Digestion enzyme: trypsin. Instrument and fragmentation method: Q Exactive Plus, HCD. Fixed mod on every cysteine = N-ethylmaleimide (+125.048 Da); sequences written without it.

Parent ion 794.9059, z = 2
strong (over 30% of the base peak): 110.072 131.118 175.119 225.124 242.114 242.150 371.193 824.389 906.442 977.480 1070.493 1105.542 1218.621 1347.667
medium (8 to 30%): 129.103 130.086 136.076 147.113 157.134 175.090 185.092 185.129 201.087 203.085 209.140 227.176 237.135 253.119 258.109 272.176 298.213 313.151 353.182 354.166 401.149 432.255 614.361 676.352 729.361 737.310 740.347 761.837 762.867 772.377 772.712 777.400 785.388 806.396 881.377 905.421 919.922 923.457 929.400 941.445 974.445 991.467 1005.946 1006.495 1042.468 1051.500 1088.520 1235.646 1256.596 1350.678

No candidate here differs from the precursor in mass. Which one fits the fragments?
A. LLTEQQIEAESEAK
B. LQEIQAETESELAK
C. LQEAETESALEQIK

Candidate B. Matches (b and y ions) = 2 for A, 10 for B and 5 for C.

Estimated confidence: near certain
Annotated peaks: 129.103 y1-18, 130.086 y1-17, 147.113 y1, 157.134 int. LA-28, 185.129 int. LA, 201.087 int. AE, 225.124 b2-17, 242.150 b2, 258.109 int. QE, 353.182 b3-18, 354.166 b3-17, 371.193 b3, 676.352 y6, 729.361 y13-18(2+), 777.400 y7, 906.442 y8, 977.480 y9, 1088.520 y10-17, 1105.542 y10, 1218.621 y11, 1347.667 y12